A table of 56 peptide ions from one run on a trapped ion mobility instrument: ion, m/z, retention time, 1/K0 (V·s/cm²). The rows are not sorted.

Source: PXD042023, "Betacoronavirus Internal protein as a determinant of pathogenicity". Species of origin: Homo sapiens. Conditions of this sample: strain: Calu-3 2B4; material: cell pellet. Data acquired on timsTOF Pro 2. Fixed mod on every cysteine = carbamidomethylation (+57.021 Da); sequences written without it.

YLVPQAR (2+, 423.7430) RT 19.8 min; 1/K0 = 0.792
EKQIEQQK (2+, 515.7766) RT 31.3 min; 1/K0 = 0.859
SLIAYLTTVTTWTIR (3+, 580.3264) RT 55.1 min; 1/K0 = 0.889
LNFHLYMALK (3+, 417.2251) RT 39.9 min; 1/K0 = 0.787
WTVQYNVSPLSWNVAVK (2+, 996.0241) RT 48.5 min; 1/K0 = 1.184
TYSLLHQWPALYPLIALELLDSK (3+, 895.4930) RT 58.4 min; 1/K0 = 1.006
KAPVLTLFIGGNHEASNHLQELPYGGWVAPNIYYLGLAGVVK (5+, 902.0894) RT 52.5 min; 1/K0 = 1.149
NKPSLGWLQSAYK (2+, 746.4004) RT 33.3 min; 1/K0 = 1.024
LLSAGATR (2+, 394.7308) RT 12.8 min; 1/K0 = 0.775
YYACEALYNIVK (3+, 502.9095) RT 50.9 min; 1/K0 = 0.761
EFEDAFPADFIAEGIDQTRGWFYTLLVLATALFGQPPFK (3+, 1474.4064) RT 58.6 min; 1/K0 = 1.372
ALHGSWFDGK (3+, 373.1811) RT 22.9 min; 1/K0 = 0.725
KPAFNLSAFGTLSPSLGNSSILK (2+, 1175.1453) RT 47.4 min; 1/K0 = 1.295
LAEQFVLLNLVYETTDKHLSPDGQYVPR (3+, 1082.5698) RT 51.4 min; 1/K0 = 1.178
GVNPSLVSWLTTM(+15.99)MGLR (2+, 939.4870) RT 53.8 min; 1/K0 = 1.153
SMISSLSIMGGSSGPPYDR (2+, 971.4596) RT 43.2 min; 1/K0 = 1.158
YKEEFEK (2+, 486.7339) RT 10.0 min; 1/K0 = 0.815
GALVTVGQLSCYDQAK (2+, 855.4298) RT 37.3 min; 1/K0 = 1.104
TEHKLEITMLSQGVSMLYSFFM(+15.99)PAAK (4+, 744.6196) RT 55.5 min; 1/K0 = 0.988
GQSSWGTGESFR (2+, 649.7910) RT 23.9 min; 1/K0 = 0.925
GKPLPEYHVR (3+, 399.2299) RT 13.5 min; 1/K0 = 0.751
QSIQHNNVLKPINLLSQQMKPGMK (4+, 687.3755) RT 35.5 min; 1/K0 = 0.973
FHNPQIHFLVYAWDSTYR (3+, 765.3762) RT 43.0 min; 1/K0 = 1.011
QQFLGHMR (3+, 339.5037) RT 15.5 min; 1/K0 = 0.706
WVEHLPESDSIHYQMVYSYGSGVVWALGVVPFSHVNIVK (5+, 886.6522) RT 52.7 min; 1/K0 = 1.102
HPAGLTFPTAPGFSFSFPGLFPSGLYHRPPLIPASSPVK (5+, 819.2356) RT 52.2 min; 1/K0 = 1.091
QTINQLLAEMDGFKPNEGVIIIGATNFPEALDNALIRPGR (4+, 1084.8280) RT 55.7 min; 1/K0 = 1.276
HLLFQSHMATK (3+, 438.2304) RT 17.7 min; 1/K0 = 0.781
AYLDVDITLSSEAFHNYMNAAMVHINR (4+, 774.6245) RT 51.1 min; 1/K0 = 1.039
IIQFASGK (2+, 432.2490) RT 21.0 min; 1/K0 = 0.783
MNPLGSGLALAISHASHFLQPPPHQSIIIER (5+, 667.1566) RT 49.9 min; 1/K0 = 0.987
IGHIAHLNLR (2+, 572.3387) RT 18.3 min; 1/K0 = 0.904
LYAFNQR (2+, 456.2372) RT 21.4 min; 1/K0 = 0.816
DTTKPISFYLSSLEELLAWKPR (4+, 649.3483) RT 56.7 min; 1/K0 = 0.931
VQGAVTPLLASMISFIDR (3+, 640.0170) RT 57.6 min; 1/K0 = 0.952
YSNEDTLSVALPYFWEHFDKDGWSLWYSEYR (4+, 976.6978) RT 55.2 min; 1/K0 = 1.091
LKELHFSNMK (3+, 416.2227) RT 18.0 min; 1/K0 = 0.796
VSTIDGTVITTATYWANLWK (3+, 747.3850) RT 56.0 min; 1/K0 = 0.982
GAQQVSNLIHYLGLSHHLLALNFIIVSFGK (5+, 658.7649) RT 54.4 min; 1/K0 = 0.918
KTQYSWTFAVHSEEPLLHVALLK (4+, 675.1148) RT 43.9 min; 1/K0 = 0.931
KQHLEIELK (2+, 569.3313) RT 16.2 min; 1/K0 = 0.920
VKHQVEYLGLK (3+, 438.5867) RT 17.4 min; 1/K0 = 0.808
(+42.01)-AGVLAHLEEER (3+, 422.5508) RT 23.7 min; 1/K0 = 0.739
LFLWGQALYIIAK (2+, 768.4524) RT 54.5 min; 1/K0 = 1.075
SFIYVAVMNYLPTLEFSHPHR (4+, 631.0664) RT 51.8 min; 1/K0 = 0.943
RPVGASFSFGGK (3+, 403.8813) RT 22.6 min; 1/K0 = 0.758
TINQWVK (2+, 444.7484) RT 21.8 min; 1/K0 = 0.796
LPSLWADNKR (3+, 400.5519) RT 27.3 min; 1/K0 = 0.722
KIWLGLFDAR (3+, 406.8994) RT 42.2 min; 1/K0 = 0.743
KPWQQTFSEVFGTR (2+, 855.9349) RT 39.7 min; 1/K0 = 1.099
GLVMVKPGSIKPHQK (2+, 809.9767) RT 17.0 min; 1/K0 = 1.074
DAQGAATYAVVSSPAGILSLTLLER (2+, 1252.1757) RT 56.2 min; 1/K0 = 1.337
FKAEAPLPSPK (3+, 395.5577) RT 22.7 min; 1/K0 = 0.785
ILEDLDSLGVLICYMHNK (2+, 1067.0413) RT 52.0 min; 1/K0 = 1.347
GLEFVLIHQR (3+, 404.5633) RT 36.4 min; 1/K0 = 0.731
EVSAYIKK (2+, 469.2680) RT 12.2 min; 1/K0 = 0.823